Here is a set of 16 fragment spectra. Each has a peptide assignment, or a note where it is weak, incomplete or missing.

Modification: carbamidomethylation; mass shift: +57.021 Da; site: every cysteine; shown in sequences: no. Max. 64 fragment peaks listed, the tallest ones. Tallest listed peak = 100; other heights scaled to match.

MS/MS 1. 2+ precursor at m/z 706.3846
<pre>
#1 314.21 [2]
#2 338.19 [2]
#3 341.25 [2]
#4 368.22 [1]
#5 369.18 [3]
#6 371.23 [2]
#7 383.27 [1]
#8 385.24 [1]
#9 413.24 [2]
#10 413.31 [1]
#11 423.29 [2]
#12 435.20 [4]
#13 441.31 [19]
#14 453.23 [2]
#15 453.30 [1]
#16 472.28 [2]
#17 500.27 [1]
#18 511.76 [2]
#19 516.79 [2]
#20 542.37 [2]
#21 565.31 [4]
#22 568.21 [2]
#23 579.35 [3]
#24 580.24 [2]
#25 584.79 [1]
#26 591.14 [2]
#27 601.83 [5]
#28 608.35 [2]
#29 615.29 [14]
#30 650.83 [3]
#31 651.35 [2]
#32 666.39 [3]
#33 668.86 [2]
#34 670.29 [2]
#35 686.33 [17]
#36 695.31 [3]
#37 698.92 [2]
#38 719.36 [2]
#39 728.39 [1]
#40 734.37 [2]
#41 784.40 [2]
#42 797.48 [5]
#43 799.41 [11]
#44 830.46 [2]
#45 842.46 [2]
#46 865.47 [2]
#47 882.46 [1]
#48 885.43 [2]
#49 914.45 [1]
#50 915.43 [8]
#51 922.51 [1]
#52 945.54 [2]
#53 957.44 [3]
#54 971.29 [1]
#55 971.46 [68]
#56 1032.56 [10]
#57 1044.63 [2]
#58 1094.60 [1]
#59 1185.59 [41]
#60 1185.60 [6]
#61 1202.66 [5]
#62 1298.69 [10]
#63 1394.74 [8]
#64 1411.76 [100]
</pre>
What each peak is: 338.19: y2; 615.29: y4; 686.33: y5; 799.41: y6; 914.45: y7; 971.46: y8; 1185.59: y9; 1298.69: y10; 441.31: b3; 797.48: b7; 435.20: y3-NH3; 584.79: y9-NH3(2+); 423.29: b3-H2O; 413.31: a3; 1411.76: p; 500.27: int(LK(+86.04)GD)
Peptide candidates:
1) LLK(+86.04)GDLAYNYR (90%)
Intensity explained: 70%
Observed mass: 1410.755 Da

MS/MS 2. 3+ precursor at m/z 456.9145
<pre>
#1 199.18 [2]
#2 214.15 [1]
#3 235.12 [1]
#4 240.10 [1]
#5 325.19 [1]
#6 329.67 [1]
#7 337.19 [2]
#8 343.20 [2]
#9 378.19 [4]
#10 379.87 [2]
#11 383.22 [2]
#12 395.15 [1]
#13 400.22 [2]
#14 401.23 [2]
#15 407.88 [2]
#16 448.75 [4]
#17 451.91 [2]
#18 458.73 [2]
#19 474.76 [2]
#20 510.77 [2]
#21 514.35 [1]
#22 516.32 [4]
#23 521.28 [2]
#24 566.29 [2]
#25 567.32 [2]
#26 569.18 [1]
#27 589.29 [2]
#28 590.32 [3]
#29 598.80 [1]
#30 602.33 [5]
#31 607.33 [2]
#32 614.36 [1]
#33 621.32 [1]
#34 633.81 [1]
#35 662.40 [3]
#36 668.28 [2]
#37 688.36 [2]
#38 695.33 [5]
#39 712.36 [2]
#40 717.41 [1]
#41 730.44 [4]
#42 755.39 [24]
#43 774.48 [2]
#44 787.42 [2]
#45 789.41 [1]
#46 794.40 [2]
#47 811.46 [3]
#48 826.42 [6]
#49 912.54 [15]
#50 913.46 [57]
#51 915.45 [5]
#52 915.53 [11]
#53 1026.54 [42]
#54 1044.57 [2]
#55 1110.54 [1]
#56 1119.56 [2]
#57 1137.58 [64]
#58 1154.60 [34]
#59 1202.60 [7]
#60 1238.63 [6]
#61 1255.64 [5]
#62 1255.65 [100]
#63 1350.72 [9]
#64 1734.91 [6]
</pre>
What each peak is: 521.28: y3; 329.67: y4(2+); 755.39: y5; 378.19: y5(2+); 826.42: y6; 913.46: y7; 1026.54: y8; 1154.60: y9; 1255.65: y10; 343.20: b3; 614.36: b6; 1137.58: y9-NH3; 1238.63: y10-NH3; 325.19: b3-H2O; 235.12: int(PH); 395.15: int(PHC); 400.22: int(QLSA)
Peptide candidates:
1) ITQLSAPHCK(+86.04)K (85%)
2) something unlisted (15%)
Intensity explained: 71%
Observed mass: 1367.722 Da

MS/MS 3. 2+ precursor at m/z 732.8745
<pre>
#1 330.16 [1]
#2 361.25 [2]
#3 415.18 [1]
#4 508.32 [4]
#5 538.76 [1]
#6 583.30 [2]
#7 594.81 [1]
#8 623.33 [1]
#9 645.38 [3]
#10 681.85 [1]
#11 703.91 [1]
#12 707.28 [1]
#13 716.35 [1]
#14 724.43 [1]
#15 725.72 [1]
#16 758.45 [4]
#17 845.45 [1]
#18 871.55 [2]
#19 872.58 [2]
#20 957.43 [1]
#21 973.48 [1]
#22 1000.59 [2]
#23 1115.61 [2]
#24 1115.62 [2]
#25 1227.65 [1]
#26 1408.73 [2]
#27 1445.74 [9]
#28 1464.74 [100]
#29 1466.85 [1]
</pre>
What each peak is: 361.25: y2; 508.32: y3; 645.38: y4; 758.45: y5; 871.55: y6; 1000.59: y7; 1115.61: y8; 707.28: b6; 957.43: b8; 1227.65: y9-NH3; 1464.74: p
Peptide candidates:
1) GYEDEILHFK(+86.04)K (85%)
2) GYEDEILHFKK(+86.04) (5%)
These differ only in where the modification sits.
Intensity explained: 80%
Observed mass: 1463.734 Da

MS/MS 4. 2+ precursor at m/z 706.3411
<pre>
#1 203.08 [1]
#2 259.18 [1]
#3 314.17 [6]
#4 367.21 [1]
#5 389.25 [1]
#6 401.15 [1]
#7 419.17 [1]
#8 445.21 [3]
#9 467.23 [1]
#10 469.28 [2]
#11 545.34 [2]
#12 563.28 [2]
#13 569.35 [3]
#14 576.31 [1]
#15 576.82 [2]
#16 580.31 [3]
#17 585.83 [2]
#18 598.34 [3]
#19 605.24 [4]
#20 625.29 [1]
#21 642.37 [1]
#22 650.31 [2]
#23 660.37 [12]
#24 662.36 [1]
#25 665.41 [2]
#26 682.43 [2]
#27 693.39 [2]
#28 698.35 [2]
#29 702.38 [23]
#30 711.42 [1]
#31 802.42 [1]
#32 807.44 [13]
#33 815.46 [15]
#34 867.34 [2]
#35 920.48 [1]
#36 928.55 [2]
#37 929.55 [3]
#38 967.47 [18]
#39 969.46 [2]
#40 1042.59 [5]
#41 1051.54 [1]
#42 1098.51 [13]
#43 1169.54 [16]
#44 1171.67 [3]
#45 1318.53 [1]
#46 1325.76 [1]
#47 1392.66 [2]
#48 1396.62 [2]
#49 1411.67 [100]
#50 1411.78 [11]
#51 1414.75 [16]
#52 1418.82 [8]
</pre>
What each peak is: 389.25: y2; 545.34: y4; 660.37: y5; 807.44: y6; 967.47: y7; 1098.51: y8; 1169.54: y9; 314.17: b3; 445.21: b4; 605.24: b5; 867.34: b7; 1411.67: p
Peptide candidates:
1) LEAMCFDGVK(+86.04)R (90%)
Intensity explained: 58%
Observed mass: 1410.668 Da

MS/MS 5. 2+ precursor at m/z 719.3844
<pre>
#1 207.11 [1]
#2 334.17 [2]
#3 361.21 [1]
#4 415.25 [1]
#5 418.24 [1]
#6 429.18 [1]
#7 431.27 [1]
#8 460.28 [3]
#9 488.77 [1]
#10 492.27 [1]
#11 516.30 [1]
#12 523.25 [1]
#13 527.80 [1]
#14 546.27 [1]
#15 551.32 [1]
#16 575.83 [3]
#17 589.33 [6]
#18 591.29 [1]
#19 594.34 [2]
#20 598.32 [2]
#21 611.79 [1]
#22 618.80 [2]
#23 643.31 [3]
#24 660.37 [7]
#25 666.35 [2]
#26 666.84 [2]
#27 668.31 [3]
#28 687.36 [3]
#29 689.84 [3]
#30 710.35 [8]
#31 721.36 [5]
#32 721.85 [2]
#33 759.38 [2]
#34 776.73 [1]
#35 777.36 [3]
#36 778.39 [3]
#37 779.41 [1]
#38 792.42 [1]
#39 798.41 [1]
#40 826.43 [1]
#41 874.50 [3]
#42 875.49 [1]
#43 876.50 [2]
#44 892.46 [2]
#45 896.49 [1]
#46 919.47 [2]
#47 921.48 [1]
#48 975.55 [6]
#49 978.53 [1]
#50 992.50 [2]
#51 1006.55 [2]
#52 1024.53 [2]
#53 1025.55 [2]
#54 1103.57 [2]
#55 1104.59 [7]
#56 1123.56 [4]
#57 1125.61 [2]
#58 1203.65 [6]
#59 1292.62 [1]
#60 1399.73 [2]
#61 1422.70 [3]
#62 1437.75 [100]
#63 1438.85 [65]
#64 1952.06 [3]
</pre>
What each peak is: 589.33: y5; 660.37: y6; 874.50: y7; 975.55: y8; 1104.59: y9; 1203.65: y10; 334.17: b3; 778.39: b6; 207.11: a2; 1437.75: p
Peptide candidates:
1) SFVETK(+86.04)ADSIVR (40%)
2) something unlisted (60%)
Observed mass: 1436.754 Da

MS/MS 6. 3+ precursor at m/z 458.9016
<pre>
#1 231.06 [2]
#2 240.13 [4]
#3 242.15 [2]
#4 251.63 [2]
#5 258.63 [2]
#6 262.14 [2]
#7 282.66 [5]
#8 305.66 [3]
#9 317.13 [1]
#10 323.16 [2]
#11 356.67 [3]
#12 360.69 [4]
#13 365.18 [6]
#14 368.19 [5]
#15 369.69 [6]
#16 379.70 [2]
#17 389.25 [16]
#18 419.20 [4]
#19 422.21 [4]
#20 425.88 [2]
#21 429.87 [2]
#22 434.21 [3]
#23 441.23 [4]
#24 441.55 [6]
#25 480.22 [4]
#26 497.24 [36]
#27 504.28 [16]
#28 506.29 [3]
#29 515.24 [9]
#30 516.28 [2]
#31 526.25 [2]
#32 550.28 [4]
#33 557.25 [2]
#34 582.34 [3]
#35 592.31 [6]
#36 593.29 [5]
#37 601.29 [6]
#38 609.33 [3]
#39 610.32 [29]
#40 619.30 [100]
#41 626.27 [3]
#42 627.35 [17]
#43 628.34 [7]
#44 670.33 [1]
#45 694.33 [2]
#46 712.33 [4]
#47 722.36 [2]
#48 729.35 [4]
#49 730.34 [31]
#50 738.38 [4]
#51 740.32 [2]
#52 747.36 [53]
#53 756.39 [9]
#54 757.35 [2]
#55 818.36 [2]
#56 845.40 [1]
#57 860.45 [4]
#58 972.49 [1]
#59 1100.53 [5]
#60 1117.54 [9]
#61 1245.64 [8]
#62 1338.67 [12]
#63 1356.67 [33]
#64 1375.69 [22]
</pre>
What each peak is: 389.25: y2; 504.28: y3; 619.30: y4; 747.36: y5; 860.45: y6; 1117.54: y8; 1245.64: y9; 515.24: b4; 756.39: b6; 601.29: y4-H2O; 729.35: y5-H2O; 730.34: y5-NH3; 365.18: y5-H2O(2+); 422.21: y6-NH3(2+); 1100.53: y8-NH3; 550.28: y8-H2O(2+); 240.13: b2-H2O; 368.19: b3-H2O; 497.24: b4-H2O; 610.32: b5-H2O; 305.66: b5-H2O(2+); 738.38: b6-H2O; 369.69: b6-H2O(2+); 231.06: int(DD); 242.15: int(LQ)
Peptide candidates:
1) EKQELQDDK(+86.04)R (90%)
Intensity explained: 67%
Observed mass: 1373.683 Da

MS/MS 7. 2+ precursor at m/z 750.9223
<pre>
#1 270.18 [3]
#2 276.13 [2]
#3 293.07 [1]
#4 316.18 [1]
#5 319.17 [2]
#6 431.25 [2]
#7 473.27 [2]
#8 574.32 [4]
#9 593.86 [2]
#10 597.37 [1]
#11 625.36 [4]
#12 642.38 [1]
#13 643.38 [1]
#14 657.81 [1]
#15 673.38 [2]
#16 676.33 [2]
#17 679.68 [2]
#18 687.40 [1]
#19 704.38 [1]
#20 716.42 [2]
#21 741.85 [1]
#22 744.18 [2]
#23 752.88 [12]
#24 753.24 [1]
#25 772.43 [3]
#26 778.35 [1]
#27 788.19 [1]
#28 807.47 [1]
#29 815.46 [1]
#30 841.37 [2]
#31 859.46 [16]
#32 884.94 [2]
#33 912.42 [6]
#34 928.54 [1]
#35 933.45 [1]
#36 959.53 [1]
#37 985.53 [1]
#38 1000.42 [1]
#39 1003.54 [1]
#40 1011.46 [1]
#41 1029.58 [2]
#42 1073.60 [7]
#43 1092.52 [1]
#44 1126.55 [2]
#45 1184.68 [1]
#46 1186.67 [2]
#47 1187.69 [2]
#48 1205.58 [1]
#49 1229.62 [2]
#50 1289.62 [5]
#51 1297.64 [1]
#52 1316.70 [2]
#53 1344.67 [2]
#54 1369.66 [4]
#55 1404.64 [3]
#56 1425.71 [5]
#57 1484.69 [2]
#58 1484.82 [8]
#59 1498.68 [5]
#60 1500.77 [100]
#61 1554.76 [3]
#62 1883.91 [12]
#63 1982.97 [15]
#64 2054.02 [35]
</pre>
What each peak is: 772.43: y6; 859.46: y7; 1073.60: y8; 1186.67: y9; 643.38: y10(2+); 642.38: b5; 625.36: b5-NH3
Peptide candidates:
1) QSVLK(+86.04)SIQEVQR (40%)
2) something unlisted (60%)
Observed mass: 1499.830 Da

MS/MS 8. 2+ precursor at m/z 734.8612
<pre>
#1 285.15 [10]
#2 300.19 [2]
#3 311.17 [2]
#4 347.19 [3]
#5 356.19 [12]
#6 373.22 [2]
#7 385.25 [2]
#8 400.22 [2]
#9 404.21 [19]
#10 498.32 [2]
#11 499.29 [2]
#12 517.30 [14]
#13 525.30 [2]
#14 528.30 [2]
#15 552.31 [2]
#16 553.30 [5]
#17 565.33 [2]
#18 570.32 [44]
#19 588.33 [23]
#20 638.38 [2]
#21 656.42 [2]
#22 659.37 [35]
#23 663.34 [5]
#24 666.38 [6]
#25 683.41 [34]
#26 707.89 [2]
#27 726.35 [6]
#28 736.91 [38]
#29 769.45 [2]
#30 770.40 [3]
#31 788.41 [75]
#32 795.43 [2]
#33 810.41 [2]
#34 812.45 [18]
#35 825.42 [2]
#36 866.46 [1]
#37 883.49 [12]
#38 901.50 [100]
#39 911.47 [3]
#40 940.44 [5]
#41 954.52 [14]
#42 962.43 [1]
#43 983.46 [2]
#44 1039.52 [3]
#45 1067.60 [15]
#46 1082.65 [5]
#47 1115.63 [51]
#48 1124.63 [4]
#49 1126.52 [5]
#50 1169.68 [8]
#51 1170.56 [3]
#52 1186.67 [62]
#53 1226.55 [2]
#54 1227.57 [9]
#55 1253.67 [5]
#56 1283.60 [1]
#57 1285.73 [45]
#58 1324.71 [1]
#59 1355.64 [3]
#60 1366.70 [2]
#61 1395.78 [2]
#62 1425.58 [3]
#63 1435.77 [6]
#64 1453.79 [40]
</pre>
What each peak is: 565.33: y4; 825.42: y6; 940.44: y7; 1126.52: y8; 1227.57: y9; 1355.64: y10; 726.35: p-NH3(2+)
Peptide candidates:
1) LQTWDEMKFGK(+86.04) (40%)
2) something unlisted (60%)
Observed mass: 1467.708 Da

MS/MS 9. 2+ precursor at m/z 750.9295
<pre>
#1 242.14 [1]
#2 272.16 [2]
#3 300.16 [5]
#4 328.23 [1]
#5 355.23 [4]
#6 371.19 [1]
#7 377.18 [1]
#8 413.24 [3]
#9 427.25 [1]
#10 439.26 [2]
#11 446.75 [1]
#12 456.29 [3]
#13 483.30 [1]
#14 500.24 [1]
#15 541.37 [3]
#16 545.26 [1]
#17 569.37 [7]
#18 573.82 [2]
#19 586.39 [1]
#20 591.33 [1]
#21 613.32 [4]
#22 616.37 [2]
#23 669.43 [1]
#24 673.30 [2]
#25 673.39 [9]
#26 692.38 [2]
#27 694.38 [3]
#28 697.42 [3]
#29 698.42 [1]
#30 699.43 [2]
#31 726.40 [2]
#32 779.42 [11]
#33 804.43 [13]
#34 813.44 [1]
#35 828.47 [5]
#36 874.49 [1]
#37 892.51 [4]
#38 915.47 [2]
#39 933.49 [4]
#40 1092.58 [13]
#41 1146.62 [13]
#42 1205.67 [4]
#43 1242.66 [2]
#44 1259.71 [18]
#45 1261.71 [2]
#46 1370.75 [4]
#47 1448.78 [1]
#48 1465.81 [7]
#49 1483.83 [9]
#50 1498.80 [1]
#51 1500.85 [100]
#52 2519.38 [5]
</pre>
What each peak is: 616.37: y5; 673.39: y6; 804.43: y7; 1146.62: y9; 573.82: y9(2+); 1259.71: y10; 694.38: y11(2+); 355.23: b3; 569.37: b4; 697.42: b5; 828.47: b6; 1370.75: y11-NH3; 541.37: a4; 669.43: a5; 1500.85: p; 456.29: int(QLK(+86.04))
Peptide candidates:
1) LQLK(+86.04)QMGDQLIK (90%)
Intensity explained: 64%
Observed mass: 1499.844 Da

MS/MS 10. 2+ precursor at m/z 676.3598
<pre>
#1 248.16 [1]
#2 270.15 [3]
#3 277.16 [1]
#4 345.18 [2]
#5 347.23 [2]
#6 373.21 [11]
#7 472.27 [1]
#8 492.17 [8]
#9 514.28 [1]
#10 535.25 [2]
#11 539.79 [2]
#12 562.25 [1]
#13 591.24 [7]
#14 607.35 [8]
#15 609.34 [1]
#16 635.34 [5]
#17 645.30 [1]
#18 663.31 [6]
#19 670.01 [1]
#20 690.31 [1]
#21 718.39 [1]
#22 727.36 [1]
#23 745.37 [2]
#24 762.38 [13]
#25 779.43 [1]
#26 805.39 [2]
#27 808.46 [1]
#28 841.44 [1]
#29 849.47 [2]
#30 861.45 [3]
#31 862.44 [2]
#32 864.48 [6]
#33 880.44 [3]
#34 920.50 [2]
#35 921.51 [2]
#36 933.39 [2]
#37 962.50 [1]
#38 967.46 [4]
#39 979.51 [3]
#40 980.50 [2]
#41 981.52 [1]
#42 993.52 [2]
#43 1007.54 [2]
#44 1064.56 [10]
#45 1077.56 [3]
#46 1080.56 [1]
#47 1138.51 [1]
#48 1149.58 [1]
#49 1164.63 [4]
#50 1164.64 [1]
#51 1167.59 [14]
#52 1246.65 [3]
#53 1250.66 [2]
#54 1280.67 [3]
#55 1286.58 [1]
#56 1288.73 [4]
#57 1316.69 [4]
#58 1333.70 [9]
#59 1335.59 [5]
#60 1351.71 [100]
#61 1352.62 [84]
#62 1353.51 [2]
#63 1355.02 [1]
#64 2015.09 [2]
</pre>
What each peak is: 373.21: y3; 472.27: y4; 635.34: y5; 849.47: y6; 920.50: y7; 1007.54: y8; 1064.56: y9; 1250.66: y11; 345.18: b4; 880.44: b8; 979.51: b9; 270.15: b3-H2O; 862.44: b8-H2O; 1351.71: p
Peptide candidates:
1) TSVGSAK(+86.04)YVPEK (40%)
2) something unlisted (60%)
Observed mass: 1350.705 Da

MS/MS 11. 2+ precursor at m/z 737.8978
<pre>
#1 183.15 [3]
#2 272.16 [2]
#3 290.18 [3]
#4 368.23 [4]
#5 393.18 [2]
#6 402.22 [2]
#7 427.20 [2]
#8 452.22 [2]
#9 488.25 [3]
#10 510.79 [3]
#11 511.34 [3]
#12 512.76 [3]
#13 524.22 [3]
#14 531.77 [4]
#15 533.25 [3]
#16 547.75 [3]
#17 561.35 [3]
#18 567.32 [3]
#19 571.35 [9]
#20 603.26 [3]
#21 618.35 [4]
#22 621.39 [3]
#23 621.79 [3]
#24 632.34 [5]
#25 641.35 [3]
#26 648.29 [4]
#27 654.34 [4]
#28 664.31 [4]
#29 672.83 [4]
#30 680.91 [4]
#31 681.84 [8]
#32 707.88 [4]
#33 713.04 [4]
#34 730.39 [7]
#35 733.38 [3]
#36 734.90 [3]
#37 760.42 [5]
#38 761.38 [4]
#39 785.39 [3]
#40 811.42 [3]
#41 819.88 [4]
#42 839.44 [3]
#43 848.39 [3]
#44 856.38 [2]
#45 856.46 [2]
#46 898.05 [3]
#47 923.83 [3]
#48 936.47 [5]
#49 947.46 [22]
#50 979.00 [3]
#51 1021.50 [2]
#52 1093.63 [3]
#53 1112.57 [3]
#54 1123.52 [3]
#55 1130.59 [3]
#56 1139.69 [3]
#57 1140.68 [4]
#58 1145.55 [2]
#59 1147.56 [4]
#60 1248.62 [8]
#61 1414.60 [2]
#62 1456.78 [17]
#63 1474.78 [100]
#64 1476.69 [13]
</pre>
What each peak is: 632.34: y4; 761.38: y5; 947.46: y6; 1147.56: y8; 1248.62: y9; 1474.78: p
Peptide candidates:
1) LLTSLWEK(+86.04)QDR (40%)
2) something unlisted (60%)
Observed mass: 1473.781 Da

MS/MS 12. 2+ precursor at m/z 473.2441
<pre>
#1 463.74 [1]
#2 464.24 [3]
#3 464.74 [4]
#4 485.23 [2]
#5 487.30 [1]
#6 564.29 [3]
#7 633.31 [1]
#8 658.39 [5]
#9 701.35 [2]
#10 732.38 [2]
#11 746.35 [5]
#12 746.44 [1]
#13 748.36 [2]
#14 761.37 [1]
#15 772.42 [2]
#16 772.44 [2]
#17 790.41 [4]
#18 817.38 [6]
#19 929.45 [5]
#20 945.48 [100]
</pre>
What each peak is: 485.23: y3; 746.35: y5; 817.38: y6; 790.41: b6; 464.24: p-H2O(2+); 464.74: p-NH3(2+); 945.48: p
Peptide candidates:
1) KANFK(+86.04)DH (75%)
2) something unlisted (25%)
Observed mass: 944.474 Da

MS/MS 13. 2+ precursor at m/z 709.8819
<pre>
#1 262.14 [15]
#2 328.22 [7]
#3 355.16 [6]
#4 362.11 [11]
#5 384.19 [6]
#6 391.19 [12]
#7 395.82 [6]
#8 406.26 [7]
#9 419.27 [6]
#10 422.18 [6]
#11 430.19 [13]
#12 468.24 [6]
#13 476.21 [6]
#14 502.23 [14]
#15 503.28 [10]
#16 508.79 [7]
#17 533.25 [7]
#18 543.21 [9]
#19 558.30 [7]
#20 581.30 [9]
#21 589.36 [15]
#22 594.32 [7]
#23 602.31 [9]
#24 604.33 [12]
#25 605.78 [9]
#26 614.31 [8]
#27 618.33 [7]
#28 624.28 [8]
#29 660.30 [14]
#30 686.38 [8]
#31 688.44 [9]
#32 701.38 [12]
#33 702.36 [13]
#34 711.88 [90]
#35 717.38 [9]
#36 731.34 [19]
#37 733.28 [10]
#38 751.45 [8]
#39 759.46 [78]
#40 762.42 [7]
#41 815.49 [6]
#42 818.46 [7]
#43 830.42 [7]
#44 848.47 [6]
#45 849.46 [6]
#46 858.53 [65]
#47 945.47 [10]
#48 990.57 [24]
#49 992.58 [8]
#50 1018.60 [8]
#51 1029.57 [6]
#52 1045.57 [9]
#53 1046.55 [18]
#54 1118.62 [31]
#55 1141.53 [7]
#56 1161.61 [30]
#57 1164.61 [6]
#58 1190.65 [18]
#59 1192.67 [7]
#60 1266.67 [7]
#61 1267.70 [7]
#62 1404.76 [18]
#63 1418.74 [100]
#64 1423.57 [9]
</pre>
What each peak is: 262.14: y2; 589.36: y4; 759.46: y6; 858.53: y7; 1118.62: y9; 430.19: b5; 660.30: b7; 731.34: b8; 830.42: b9; 543.21: b6-H2O
Peptide candidates:
1) GTAAEMVAVK(+86.04)LDK (85%)
2) something unlisted (15%)
Intensity explained: 28%
Observed mass: 1417.749 Da

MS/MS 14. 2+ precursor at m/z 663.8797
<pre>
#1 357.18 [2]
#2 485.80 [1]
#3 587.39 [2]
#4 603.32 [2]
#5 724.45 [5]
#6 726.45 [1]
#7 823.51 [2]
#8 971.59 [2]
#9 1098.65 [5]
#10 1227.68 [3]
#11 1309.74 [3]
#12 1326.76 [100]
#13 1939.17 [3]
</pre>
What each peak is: 587.39: y4; 724.45: y5; 823.51: y6; 485.80: y7(2+); 1227.68: y9; 357.18: b3; 1326.76: p
Peptide candidates:
1) VEQFVHK(+86.04)VVR (85%)
2) something unlisted (15%)
Intensity explained: 88%
Observed mass: 1325.745 Da

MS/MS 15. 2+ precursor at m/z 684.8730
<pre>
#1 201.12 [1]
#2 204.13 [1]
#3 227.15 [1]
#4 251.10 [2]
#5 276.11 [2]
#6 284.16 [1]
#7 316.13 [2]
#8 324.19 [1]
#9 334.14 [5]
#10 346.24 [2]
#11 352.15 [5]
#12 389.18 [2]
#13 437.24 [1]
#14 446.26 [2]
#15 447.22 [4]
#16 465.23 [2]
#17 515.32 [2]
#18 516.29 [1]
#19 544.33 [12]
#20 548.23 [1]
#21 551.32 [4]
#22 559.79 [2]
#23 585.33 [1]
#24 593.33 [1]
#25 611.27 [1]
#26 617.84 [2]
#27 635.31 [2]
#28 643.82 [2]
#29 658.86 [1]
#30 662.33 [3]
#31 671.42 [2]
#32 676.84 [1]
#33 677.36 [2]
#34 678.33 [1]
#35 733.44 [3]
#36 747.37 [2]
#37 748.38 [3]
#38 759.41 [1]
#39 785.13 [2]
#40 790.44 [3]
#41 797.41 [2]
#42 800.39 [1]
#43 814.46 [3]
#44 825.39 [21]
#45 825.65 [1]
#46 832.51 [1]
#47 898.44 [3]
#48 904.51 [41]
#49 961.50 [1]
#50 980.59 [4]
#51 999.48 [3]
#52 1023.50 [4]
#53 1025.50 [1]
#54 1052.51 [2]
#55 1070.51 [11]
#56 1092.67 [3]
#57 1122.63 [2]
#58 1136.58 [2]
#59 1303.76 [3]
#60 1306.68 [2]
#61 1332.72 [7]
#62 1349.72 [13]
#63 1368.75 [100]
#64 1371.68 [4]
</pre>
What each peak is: 446.26: y4; 593.33: y5; 904.51: y7; 251.10: b2; 352.15: b3; 465.23: b4; 790.44: y6-NH3; 551.32: y9-NH3(2+); 334.14: b3-H2O; 447.22: b4-H2O; 516.29: int(PK(+86.04)FG)
Peptide candidates:
1) YSTIPK(+86.04)FGIEK (90%)
Intensity explained: 22%
Observed mass: 1367.731 Da

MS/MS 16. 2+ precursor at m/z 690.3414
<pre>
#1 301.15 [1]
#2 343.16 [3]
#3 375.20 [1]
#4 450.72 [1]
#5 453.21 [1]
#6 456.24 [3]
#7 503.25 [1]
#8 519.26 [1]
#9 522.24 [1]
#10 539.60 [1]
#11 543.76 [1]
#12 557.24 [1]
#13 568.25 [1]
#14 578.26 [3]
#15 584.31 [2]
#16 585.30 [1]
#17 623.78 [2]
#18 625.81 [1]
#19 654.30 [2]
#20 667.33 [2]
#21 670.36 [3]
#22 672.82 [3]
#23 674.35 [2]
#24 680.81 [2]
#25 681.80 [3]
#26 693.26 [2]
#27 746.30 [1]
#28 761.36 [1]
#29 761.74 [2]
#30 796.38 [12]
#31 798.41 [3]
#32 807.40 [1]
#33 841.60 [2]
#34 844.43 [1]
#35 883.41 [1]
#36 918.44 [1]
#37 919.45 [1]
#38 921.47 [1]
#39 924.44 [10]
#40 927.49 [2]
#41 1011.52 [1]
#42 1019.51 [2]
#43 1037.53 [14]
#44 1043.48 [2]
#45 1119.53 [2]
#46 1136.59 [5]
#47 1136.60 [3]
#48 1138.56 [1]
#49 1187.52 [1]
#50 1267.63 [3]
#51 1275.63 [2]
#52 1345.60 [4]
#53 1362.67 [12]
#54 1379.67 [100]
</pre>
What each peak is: 453.21: y3; 667.33: y4; 796.38: y5; 924.44: y6; 1037.53: y7; 519.26: y7(2+); 1136.59: y8; 343.16: b3; 456.24: b4; 584.31: b5; 927.49: b7; 1019.51: y7-H2O; 1379.67: p
Peptide candidates:
1) NEVLQEK(+86.04)YDR (90%)
Intensity explained: 66%
Observed mass: 1378.668 Da

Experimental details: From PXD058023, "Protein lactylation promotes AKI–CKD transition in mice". Biological source: Mus musculus. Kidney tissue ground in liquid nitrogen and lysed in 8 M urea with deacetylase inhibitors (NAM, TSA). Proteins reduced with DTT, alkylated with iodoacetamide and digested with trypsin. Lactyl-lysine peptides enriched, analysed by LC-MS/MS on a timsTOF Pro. The digestion used trypsin. The instrument used was timsTOF Pro. Charge deconvolution was applied to those fragments whose charge was readable.